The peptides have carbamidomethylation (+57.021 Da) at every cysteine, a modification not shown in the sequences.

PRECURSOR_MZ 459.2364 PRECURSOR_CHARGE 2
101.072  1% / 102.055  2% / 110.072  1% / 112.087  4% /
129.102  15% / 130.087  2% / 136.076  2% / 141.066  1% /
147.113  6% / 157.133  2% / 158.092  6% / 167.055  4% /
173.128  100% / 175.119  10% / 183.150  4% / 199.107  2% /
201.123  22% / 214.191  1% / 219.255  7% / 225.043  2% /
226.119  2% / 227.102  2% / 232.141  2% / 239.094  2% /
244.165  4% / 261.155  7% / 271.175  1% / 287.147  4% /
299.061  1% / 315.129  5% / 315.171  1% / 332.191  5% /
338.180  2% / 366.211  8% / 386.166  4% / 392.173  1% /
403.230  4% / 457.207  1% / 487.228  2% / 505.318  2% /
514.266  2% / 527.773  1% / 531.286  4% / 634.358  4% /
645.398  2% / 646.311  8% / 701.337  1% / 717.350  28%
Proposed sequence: SLADQAANK (prob. 0.99)
Mods: none
Precursor mass error: -3.4 ppm
Source protein: Serum amyloid A-2 protein (SAA2, P0DJI9)
Neutral mass: 916.458 Da
Termini: one end was not made by the enzyme
Peak identities:
101.072 → immonium Q
129.102 → y1-H2O
130.087 → y1-NH3
147.113 → y1
173.128 → a2
201.123 → b2
244.165 → a3
261.155 → y2
315.129 → internal ADQ
332.191 → y3
386.166 → internal ADQA
403.230 → y4
514.266 → y5-NH3
531.286 → y5
646.311 → y6
717.350 → y7

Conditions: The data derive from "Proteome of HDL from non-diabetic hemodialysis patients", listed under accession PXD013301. The sample was taken from Homo sapiens. The sample: material: HDL from plasma; clinical group: hemodialysis, non-diabetic. Protein cleavage by trypsin. The mass spectrometer was Q Exactive.